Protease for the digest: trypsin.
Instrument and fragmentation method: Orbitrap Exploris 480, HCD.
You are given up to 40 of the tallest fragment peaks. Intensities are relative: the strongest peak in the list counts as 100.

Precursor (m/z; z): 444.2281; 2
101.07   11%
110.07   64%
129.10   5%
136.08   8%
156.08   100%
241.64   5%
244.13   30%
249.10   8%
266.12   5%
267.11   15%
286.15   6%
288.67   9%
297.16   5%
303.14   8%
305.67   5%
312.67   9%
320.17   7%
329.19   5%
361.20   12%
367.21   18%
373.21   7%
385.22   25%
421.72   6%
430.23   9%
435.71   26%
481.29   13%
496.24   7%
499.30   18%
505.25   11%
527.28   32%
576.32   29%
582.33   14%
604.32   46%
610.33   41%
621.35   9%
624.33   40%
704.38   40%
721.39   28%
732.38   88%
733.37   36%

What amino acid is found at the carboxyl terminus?
H = histidine.

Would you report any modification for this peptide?
Negative.

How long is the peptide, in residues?
Residues: 7.

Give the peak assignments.
156.08 y1
320.17 b2
505.25 b4
604.32 b5
732.38 b6
266.12 y2-H2O
267.11 y2-NH3
303.14 b2-NH3
576.32 a5
704.38 a6
435.71 prec-NH3²⁺
101.07 imm. Q
110.07 imm. H
136.08 imm. Y

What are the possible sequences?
{"YRQGVQH": 0.95}